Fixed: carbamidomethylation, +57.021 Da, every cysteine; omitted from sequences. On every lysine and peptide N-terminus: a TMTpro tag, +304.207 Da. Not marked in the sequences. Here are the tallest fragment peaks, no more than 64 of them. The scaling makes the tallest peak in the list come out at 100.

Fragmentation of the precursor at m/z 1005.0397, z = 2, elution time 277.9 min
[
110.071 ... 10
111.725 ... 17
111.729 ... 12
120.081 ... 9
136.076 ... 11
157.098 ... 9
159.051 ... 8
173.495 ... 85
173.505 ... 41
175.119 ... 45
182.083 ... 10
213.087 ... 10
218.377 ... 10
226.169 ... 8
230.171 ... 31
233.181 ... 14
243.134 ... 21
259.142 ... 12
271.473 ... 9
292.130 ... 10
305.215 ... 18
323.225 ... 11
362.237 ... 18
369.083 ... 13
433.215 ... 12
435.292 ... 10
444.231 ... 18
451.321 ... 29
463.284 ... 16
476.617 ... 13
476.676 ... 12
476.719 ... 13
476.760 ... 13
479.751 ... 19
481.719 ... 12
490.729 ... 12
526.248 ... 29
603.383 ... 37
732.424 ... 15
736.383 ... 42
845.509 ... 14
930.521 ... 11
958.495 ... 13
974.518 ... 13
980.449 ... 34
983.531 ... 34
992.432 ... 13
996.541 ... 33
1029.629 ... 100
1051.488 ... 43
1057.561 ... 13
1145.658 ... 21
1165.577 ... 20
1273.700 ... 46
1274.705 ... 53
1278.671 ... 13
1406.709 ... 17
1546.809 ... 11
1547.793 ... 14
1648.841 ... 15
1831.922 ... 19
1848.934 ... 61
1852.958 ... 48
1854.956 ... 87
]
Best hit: GTGTDEDALIEILTTR, very high, 99%
Calculated monoisotopic mass: 2008.0649 Da
Precursor error: -0.0 ppm
Share of listed intensity explained: 36%
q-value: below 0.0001
Measured neutral mass: 2008.065 Da
Fragment annotation: 175.119 -> y1, 259.142 -> y2-NH3, 305.215 -> cleaved tag, 362.237 -> b1, 435.292 -> a2, 463.284 -> b2, 603.383 -> y5, 732.424 -> y6, 736.383 -> b5, 845.509 -> y7, 980.449 -> b7, 1029.629 -> y9, 1051.488 -> b8, 1273.700 -> y11, 1274.705 -> y11 isotope, 1406.709 -> b11, 1546.809 -> y14

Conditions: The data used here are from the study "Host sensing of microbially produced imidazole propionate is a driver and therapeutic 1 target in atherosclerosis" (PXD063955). The sample was sourced from Mus musculus. Proteolytic enzyme: trypsin. The instrument was Orbitrap Fusion, and the fragmentation method was HCD.